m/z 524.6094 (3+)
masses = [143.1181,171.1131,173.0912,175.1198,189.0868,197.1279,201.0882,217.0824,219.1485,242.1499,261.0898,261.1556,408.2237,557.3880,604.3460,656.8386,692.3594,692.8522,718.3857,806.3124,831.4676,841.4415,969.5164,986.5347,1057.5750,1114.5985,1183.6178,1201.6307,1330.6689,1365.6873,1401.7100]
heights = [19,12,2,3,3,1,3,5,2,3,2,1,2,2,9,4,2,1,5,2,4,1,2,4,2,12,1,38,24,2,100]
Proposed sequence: AVAESGAGAGEDLLRR 99%
Modifications: none; Share of listed intensity explained: 88%; Backbone bonds with an ion: 8 of 15; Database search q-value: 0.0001; Protein match: protein-tyrosine-phosphatase (LOC113503899, A0A7E5WM46); Position in protein: 385-400; Protein's organism: Trichoplusia ni; Precursor neutral mass: 1570.806 Da
Annotation:
- y14, 1401.7100
- y12, 1201.6307
- y13, 1330.6689
- a2, 143.1181
- y11, 1114.5985
- b2, 171.1131
- internal-ES, 217.0824
- y13-H2O(2+), 656.8386
- y9, 986.5347
- y1, 175.1198
- internal-AE, 201.0882
- internal-ES-CO, 189.0868
- b3, 242.1499
- y4, 557.3880
- y14-H2O(2+), 692.3594
- y10, 1057.5750
- y9-NH3, 969.5164
- internal-AE-CO, 173.0912
- y12-H2O, 1183.6178

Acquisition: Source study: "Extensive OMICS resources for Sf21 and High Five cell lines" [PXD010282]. Organisms in this study: Spodoptera frugiperda and Trichoplusia ni. Sample conditions: strain: High Five; material: cells; extract: tryptic peptides, high pH reversed-phase prefractionated; method: MaxQuant Andromeda peak list, HCD FTMS. The peptides come from proteins digested with trypsin. Fragment m/z values are singly charged equivalents where a charge could be assigned, and as recorded otherwise.